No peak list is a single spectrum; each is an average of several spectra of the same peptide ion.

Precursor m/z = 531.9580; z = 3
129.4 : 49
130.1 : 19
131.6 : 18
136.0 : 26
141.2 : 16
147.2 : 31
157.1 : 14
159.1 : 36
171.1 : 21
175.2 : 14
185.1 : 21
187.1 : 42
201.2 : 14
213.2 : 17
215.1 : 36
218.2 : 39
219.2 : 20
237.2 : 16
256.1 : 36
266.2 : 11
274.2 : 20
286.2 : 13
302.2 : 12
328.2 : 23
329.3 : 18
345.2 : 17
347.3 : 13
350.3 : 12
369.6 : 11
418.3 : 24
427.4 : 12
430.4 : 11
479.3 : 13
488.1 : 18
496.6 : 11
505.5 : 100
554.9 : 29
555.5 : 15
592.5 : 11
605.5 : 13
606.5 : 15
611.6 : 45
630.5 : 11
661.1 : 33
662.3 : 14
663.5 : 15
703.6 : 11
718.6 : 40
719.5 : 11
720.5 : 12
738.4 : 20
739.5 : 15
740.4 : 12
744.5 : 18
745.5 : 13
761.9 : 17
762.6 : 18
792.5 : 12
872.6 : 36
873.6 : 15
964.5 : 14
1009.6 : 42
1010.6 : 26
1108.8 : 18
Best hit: ASDVLVHQNVLAEAK
How sure: high
Chemical formula: C69H116N20O23 | Intensity explained: 55% | Backbone bonds with an ion: 13 of 14 | Residues whose order the peaks leave open: V10-L11
Explained peaks: y1 = 147.2, y2 = 218.2, y3 = 347.3, y4 = 418.3, y6 = 630.5, y7 = 744.5, y8 = 872.6, y9 = 1009.6, y9++ = 505.5, y10 = 1108.8, y10++ = 554.9, y11++ = 611.6, y12++ = 661.1, y13++ = 718.6, y14++ = 761.9, b2 = 159.1, b3 = 274.2, b4++ = 187.1, b9 = 964.5, y1-NH3 = 130.1, y2-NH3 = 201.2, b2-H2O = 141.2, b3-H2O = 256.1, a4 = 345.2, y8 13C = 873.6, y9 13C = 1010.6

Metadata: Sample from Zea mays. Peptide fragmentation: HCD. Low-resolution MS/MS; allow 0.5 m/z on fragment masses.